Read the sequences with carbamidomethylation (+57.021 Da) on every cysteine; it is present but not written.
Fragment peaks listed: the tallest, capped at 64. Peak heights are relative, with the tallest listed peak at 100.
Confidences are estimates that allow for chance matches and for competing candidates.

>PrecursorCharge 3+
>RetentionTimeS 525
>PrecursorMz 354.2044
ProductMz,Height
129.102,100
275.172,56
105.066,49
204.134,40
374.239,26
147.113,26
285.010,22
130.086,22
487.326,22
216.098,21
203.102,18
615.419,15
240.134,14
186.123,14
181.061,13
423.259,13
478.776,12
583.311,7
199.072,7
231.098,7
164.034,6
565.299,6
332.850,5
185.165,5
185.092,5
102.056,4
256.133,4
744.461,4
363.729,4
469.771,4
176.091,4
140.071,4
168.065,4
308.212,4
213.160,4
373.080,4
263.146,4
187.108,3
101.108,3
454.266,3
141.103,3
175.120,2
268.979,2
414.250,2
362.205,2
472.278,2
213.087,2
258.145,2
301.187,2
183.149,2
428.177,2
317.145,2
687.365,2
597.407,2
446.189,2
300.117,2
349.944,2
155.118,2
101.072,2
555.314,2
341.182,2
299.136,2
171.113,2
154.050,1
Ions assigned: y1 = 147.113, y2 = 204.134, y3 = 275.172, y4 = 374.239, y5 = 487.326, y6 = 615.419, y6^2 = 308.212, y7 = 744.461, y8^2 = 423.259, b2 = 216.098, b3 = 317.145, b4 = 446.189, b6 = 687.365, y1-H2O = 129.102, y1-NH3 = 130.086, y2-H2O = 186.123, y2-NH3 = 187.108, y3-NH3 = 258.145, y7-H2O^2 = 363.729, y8-H2O^2 = 414.250, y9-NH3^2 = 478.776, b2-NH3 = 199.072, b3-H2O = 299.136, b3-NH3 = 300.117, b4-H2O = 428.177, int VA = 171.113, int LV-CO = 185.165, int TE-CO = 203.102, int TE-H2O = 213.087, int LV = 213.160, int TE = 231.098, int TEKL = 472.278, imm Q = 101.072, imm K = 101.108, imm E = 102.056
ID: SQTEKLVAGK - 0.99
Calculated mass: 1059.5924 Da
Bonds covered: 8 of 9
Precursor neutral mass: 1059.591 Da

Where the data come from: The sample was sourced from Homo sapiens. Fragmentation was done with HCD.